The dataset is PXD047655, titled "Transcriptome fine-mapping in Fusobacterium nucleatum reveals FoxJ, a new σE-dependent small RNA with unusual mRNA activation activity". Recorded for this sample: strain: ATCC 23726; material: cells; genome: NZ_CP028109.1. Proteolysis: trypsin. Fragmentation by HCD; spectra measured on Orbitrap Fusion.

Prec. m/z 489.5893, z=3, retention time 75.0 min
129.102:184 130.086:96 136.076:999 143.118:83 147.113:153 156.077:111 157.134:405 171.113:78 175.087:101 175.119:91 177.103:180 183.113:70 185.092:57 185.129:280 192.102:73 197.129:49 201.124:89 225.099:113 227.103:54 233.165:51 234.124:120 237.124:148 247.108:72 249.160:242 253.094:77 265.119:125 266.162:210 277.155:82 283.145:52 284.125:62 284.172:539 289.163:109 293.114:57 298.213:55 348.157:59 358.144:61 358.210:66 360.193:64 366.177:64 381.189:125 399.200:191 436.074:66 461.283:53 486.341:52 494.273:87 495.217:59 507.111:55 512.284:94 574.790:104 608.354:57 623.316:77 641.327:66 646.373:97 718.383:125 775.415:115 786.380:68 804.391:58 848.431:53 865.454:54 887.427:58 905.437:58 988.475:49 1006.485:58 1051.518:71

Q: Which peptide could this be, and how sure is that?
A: {"LALYTTYEIN[Deamidated]HK": "very high"}

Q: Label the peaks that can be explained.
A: y1 at 147.11; y2 at 284.17; y3 at 399.20; y4 at 512.28; y5 at 641.33; y6 at 804.39; y7 at 905.44; y8 at 1006.49; b2 at 185.13; b3 at 298.21; y1-H2O at 129.10; y1-NH3 at 130.09; y2-H2O at 266.16; y3-H2O at 381.19; y4-H2O at 494.27; y5-H2O at 623.32; y6-H2O at 786.38; y7-H2O at 887.43; y8-H2O at 988.48; a2 at 157.13; internal N[Deamidated]H-CO at 225.10; internal YT-CO at 237.12; internal YT-H2O at 247.11; internal LY-CO at 249.16; internal N[Deamidated]H at 253.09; internal YT at 265.12; internal LY at 277.16; internal YE at 293.11; internal IN[Deamidated]H at 366.18; imm. Y at 136.08

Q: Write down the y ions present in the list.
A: y1, y2, y3, y4, y5, y6, y7 and y8.